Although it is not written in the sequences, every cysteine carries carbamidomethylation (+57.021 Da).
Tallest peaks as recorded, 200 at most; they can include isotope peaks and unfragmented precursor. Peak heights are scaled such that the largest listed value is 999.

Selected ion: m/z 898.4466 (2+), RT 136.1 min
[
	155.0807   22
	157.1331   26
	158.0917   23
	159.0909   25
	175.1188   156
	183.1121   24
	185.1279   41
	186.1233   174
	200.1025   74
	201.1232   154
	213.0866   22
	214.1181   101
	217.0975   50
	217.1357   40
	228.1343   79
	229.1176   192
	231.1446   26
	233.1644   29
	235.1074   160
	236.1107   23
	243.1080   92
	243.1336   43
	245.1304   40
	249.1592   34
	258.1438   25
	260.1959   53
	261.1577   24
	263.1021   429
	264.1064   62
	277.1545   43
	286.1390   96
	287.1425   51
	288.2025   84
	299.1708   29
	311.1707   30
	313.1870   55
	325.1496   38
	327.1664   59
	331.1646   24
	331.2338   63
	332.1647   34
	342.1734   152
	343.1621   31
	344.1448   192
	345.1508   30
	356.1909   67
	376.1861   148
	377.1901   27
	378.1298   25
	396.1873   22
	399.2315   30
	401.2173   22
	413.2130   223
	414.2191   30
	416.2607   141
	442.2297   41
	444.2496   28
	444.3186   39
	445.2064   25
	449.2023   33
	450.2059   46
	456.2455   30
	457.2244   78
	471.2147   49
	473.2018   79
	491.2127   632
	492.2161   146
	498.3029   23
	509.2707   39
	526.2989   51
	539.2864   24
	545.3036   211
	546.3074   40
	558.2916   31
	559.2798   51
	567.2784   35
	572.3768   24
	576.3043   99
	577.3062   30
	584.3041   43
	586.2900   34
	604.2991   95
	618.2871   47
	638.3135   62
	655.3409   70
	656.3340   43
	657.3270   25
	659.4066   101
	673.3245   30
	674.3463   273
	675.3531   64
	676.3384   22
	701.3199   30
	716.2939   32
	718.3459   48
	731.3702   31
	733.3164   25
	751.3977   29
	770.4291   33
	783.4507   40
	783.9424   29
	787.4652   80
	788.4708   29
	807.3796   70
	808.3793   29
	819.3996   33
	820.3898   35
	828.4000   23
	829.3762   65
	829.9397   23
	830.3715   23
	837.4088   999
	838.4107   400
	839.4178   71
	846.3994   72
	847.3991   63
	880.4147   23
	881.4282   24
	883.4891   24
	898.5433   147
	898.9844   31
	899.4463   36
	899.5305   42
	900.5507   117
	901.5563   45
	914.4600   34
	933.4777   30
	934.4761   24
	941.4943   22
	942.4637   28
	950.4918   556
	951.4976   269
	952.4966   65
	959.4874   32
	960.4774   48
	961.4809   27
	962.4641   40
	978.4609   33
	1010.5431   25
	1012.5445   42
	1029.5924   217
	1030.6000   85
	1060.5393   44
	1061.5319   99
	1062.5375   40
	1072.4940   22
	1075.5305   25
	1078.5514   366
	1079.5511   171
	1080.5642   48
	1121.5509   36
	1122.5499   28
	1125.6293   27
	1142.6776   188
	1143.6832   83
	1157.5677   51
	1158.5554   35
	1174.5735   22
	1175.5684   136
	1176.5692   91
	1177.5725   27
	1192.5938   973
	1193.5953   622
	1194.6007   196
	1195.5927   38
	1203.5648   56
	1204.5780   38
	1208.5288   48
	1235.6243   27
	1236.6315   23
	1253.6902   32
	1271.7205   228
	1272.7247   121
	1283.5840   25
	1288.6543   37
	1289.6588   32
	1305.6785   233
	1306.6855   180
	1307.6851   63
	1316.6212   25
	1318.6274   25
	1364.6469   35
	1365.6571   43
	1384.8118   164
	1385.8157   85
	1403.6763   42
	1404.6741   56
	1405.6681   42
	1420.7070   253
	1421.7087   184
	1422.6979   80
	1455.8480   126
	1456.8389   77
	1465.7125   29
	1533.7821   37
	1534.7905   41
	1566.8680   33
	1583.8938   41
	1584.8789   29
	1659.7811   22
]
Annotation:
m/z 175.1188: y1 +R
m/z 288.2025: y2 +L
m/z 416.2607: y3 +Q
m/z 545.3036: y4 +E
m/z 674.3463: y5 +E
m/z 837.4088: y6 +Y
m/z 950.4918: y7 +I
m/z 1078.5514: y8 +Q
m/z 1192.5938: y9 +N
m/z 1305.6785: y10 +I
m/z 1420.7070: y11 +D
m/z 1533.7821: y12 +L
m/z 263.1021: b2 +FD
m/z 376.1861: b3 +L
m/z 491.2127: b4 +D
m/z 604.2991: b5 +I
m/z 718.3459: b6 +N
m/z 846.3994: b7 +Q
m/z 959.4874: b8 +I
m/z 158.0917: y1-NH3
m/z 399.2315: y3-NH3
m/z 656.3340: y5-H2O
m/z 819.3996: y6-H2O
m/z 820.3898: y6-NH3
m/z 1060.5393: y8-H2O
m/z 1061.5319: y8-NH3
m/z 1174.5735: y9-H2O
m/z 1175.5684: y9-NH3
m/z 1288.6543: y10-NH3
m/z 1403.6763: y11-NH3
m/z 473.2018: b4-H2O
m/z 586.2900: b5-H2O
m/z 701.3199: b6-NH3
m/z 829.3762: b7-NH3
m/z 942.4637: b8-NH3
m/z 235.1074: a2
m/z 576.3043: a5
m/z 201.1232: internal-DL-CO
m/z 228.1343: internal-IN
m/z 229.1176: internal-DL
m/z 243.1080: internal-NQ
m/z 249.1592: internal-IY-CO
m/z 277.1545: internal-IY
m/z 343.1621: internal-DIN
m/z 344.1448: internal-DLD
m/z 356.1909: internal-INQ
m/z 456.2455: internal-LDIN
m/z 236.1107: a2 isotope
m/z 264.1064: b2 isotope
m/z 345.1508: internal-DLD isotope
m/z 377.1901: b3 isotope
m/z 492.2161: b4 isotope
m/z 546.3074: y4 isotope
m/z 577.3062: a5 isotope
m/z 675.3531: y5 isotope
m/z 838.4107: y6 isotope
m/z 839.4178: y6 2nd isotope
m/z 847.3991: b7 isotope
m/z 951.4976: y7 isotope
m/z 952.4966: y7 2nd isotope
m/z 1062.5375: y8-NH3 isotope
m/z 1079.5511: y8 isotope
m/z 1176.5692: y9-NH3 isotope
m/z 1177.5725: y9-NH3 2nd isotope
m/z 1193.5953: y9 isotope
m/z 1194.6007: y9 2nd isotope
m/z 1289.6588: y10-NH3 isotope
m/z 1306.6855: y10 isotope
m/z 1307.6851: y10 2nd isotope
m/z 1404.6741: y11-NH3 isotope
m/z 1405.6681: y11-NH3 2nd isotope
m/z 1421.7087: y11 isotope
m/z 1534.7905: y12 isotope
ID: FDLDINQIYEEQLR
Match confidence: near certain
Modified residues: none | Elemental formula: C80H122N20O27 | Calculated mass: 1794.8788 Da | Share of listed intensity explained: 63% | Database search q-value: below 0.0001 | Protein match: Adenylosuccinate synthetase (purA, O67321) | Position in protein: 177-190 | Taxon: Aquifex aeolicus | Measured neutral mass: 1794.879 Da | Residues the ladder does not order: F1-D2

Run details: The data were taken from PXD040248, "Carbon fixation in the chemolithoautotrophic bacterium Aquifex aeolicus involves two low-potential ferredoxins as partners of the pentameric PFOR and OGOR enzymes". This one is from Aquifex aeolicus. Experimental condition: strain: VF5; material: cells; medium: SME mineral medium with thiosulfate under H2/CO2; time: late exponential phase; extract: total protein extract (5% SDS), S-Trap digestion. The sample was digested using trypsin. The instrument in this experiment was Q Exactive; ions were fragmented by HCD.